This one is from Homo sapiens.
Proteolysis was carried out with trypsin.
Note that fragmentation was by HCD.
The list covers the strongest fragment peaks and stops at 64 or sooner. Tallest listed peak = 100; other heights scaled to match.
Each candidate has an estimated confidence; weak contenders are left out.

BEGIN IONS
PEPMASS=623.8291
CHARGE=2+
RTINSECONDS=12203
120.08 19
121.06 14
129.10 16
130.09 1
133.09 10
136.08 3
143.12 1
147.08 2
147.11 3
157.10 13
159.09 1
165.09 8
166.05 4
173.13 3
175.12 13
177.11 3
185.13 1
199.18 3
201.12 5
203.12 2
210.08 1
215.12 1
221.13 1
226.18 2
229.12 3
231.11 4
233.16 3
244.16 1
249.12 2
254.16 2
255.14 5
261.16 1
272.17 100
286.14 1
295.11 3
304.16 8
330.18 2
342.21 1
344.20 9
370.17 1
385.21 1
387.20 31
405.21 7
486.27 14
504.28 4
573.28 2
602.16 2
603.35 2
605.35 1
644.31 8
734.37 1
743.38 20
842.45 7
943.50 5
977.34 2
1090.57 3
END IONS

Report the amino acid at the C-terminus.
Arginine, i.e. R.

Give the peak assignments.
175.12,y1
272.17,y2
387.20,y3
573.28,y4
644.31,y5
743.38,y6
842.45,y7
943.50,y8
1090.57,y9
157.10,b1
304.16,b2
405.21,b3
504.28,b4
603.35,b5
254.16,y2-H2O
255.14,y2-NH3
370.17,y3-NH3
486.27,b4-H2O
129.10,a1
173.13,internal TV-CO
201.12,internal TV
221.13,internal FT-CO
231.11,internal FT-H2O
249.12,internal FT
120.08,Imm-F
159.09,Imm-W

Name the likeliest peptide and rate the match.
[Carbamyl]-LFTVVAWDPR
Chance of being right: 99%
Lower-ranked matches: none found

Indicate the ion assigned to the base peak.
mz=272.17; ion=y2; description=the last 2 residues (PR), charge 1+

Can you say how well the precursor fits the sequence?
The m/z should be 623.8326 in theory, so the error is -5.6 ppm.